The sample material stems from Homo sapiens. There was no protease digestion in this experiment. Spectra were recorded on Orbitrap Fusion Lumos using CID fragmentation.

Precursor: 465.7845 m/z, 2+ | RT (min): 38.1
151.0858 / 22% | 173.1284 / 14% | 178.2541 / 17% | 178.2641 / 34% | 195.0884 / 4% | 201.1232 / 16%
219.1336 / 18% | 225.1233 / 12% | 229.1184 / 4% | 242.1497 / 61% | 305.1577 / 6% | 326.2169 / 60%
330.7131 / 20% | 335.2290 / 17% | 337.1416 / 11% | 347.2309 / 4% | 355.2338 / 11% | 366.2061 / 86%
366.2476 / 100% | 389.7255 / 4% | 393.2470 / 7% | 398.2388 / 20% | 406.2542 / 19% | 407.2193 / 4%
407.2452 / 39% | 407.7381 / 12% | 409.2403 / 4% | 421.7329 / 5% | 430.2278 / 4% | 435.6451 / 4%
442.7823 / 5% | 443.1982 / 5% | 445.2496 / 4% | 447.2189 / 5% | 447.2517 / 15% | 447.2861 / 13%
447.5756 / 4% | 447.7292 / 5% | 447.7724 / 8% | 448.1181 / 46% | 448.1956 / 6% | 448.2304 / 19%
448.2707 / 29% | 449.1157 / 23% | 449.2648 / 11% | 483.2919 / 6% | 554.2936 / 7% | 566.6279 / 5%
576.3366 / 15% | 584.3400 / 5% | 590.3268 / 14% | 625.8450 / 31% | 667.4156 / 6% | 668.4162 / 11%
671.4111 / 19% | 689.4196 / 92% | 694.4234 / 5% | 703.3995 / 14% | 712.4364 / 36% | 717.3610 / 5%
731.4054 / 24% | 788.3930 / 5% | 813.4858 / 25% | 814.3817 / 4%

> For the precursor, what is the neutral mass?
929.554 Da, obtained as 2 × (m/z − 1.00728).

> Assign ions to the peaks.
y2 (219.1336); y3 (347.2309); y5 (576.3366); y6 (689.4196); y7^2 (409.2403); b2 (242.1497); b3 (355.2338); b4 (483.2919); b5 (584.3400); b6 (712.4364); b7 (813.4858); b7^2 (407.2452); y2-H2O (201.1232); y6-H2O (671.4111); b2-NH3 (225.1233); b6-H2O (694.4234); b7-H2O^2 (398.2388)

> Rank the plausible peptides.
LQIQTKTV (99%)

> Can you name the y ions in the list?
y2, y3, y5, y6 and y7.

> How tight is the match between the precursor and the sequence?
The mass error is -0.1 ppm, as the calculated m/z is 465.7846.

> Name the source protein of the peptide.
Histone acetyltransferase p300 (EP300, Q09472), residues 272 to 279.